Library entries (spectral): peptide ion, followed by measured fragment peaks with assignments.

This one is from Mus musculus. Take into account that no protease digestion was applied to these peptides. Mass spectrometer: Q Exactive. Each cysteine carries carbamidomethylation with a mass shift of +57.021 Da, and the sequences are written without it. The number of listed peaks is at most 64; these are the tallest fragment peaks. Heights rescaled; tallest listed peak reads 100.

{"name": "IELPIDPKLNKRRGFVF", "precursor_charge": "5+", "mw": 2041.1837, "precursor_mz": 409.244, "Mz": [116.071, 120.080, 129.102, 132.101, 136.075, 166.086, 183.148, 197.128, 203.101, 205.101, 211.143, 215.138, 225.122, 226.154, 229.117, 243.133, 326.169, 340.186, 356.216, 368.180, 425.274, 439.255, 453.267, 538.356, 585.373, 943.592, 971.589, 1069.669, 1071.675, 1097.664, 1099.677, 1117.690, 1136.663, 1151.713, 1168.737, 1179.721, 1180.569, 1196.733, 1212.687, 1214.738, 1247.729, 1264.758, 1283.763, 1311.757, 1316.806, 1325.775, 1344.783, 1361.810, 1394.824, 1396.845, 1422.825, 1424.838, 1476.840, 1493.899, 1521.892, 1607.987, 1634.984, 1686.972, 1718.030], "relInt": [1, 51, 10, 1, 1, 12, 11, 4, 2, 2, 5, 17, 2, 1, 1, 18, 16, 2, 6, 5, 3, 4, 5, 3, 2, 7, 2, 6, 13, 13, 3, 3, 27, 7, 88, 2, 2, 28, 1, 3, 4, 34, 13, 5, 2, 1, 6, 100, 4, 10, 9, 5, 10, 60, 31, 6, 5, 5, 4], "annotation": ["", "immonium F", "", "", "", "y1+", "internal LP-CO", "", "", "", "internal LP", "a2+", "b2-H2O+", "internal PK", "internal ID", "b2+", "internal PID", "internal ELP", "b3+", "", "a4+", "internal LPID", "b4+", "", "", "", "", "", "", "", "", "", "y9+", "", "", "", "", "", "", "", "y10-NH3+", "y10+", "", "", "", "", "y11-NH3+", "y11+", "", "", "", "", "y12+", "", "", "", "", "y14+", ""]}
Posterior probability: 99%